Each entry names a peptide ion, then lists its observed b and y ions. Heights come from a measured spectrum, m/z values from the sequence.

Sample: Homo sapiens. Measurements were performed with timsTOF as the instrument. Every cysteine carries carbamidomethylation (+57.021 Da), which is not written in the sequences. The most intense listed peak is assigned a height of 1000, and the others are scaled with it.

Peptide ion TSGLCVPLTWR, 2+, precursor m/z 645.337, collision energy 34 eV
246.108, int 206 = b3
462.246, int 228 = y3
519.223, int 105 = b5
575.330, int 178 = y4
618.292, int 252 = b6
672.383, int 1000 = y5
771.451, int 169 = y6
931.482, int 329 = y7
1044.566, int 55 = y8
1101.587, int 151 = y9
1188.619, int 77 = y10

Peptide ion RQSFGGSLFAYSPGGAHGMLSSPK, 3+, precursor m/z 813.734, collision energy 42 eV
418.230, int 119 = y4
428.721, int 317 = y8²⁺
519.267, int 634 = b4
521.261, int 1000 = y11²⁺
526.270, int 921 = b10²⁺
531.314, int 802 = y5
569.787, int 960 = y12²⁺
576.289, int 178 = b5
613.303, int 89 = y13²⁺
651.317, int 931 = b12²⁺
662.354, int 604 = y6
719.376, int 653 = y7
720.342, int 614 = b7
833.426, int 653 = b8
856.435, int 564 = y8
860.913, int 465 = b17²⁺
932.457, int 327 = y19²⁺
980.495, int 327 = b9
984.493, int 396 = y10
1051.532, int 248 = b10
1138.567, int 317 = y12
1214.595, int 406 = b11
1301.627, int 277 = b12
1459.700, int 544 = y15

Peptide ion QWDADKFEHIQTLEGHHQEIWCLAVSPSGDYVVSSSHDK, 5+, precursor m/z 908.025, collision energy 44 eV
380.185, int 337 = y7²⁺
399.199, int 1000 = y3
429.719, int 448 = y8²⁺
660.295, int 256 = y6
689.318, int 58 = y13²⁺
759.363, int 285 = y7
782.368, int 395 = y15²⁺
858.432, int 273 = y8
871.413, int 558 = b14²⁺
874.429, int 244 = y17²⁺
899.923, int 500 = b15²⁺
968.453, int 471 = b16²⁺
1136.522, int 372 = y10
1377.628, int 384 = y13
1464.660, int 58 = y14

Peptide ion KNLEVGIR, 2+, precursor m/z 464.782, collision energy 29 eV
345.224, int 352 = y3
356.229, int 400 = b3
444.293, int 909 = y4
485.272, int 394 = b4
573.336, int 854 = y5
641.362, int 594 = b6
686.420, int 1000 = y6
754.446, int 394 = b7
800.462, int 933 = y7